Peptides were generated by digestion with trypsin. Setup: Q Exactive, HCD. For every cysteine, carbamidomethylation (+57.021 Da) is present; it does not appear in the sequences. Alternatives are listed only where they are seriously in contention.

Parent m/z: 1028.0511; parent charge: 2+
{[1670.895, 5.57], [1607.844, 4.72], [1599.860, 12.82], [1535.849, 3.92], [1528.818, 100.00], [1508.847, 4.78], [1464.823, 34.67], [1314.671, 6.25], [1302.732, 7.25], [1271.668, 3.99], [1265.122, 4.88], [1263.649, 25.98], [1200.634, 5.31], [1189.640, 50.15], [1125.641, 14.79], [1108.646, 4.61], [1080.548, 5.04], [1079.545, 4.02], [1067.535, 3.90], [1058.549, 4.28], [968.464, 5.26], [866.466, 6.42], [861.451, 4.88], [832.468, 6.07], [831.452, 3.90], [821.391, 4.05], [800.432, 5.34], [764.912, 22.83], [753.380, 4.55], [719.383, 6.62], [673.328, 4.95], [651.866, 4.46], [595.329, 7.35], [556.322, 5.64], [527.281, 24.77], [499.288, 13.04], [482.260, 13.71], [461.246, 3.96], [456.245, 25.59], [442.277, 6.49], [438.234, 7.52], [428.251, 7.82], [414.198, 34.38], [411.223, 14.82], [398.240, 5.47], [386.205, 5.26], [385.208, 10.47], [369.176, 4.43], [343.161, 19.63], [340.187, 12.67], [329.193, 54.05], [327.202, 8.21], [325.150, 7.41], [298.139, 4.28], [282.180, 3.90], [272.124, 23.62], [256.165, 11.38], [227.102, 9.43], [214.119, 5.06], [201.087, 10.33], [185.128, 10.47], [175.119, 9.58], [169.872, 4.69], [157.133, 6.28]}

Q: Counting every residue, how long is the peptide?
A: 19 residues long.

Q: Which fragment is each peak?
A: 1528.818 (y13) | 329.193 (y3) | 1189.640 (y10) | 1464.823 (y13-CH4SO) | 456.245 (b5) | 527.281 (b6) | 272.124 (internal AEA) | 764.912 (y13++) | 343.161 (internal AEAA) | 411.223 (internal APEL) | 1125.641 (y10-CH4SO) | 499.288 (a6) | 1599.860 (y14) | 340.187 (internal PEL) | 256.165 (b3) | 185.128 (b2) | 385.208 (b4) | 201.087 (internal AE) | 175.119 (y1) | 227.102 (internal PE) | 428.251 (a5) | 438.234 (b5-H2O) | 595.329 (y10++) | 1302.732 (y11) | 719.383 (y6) | 442.277 (y4) | 866.466 (b9) | 157.133 (a2) | 832.468 (y7) | 556.322 (y5) | 1670.895 (y15) | 800.432 (y14++) | 753.380 (b8) | 651.866 (y11++) | 369.176 (internal EAAP) | 298.139 (internal APE) | 1535.849 (y14-CH4SO)

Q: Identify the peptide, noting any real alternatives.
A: AIAEAAPELPLM(ox)LYNIPGR
Estimated confidence: 0.99

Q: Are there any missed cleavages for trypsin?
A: No missed sites.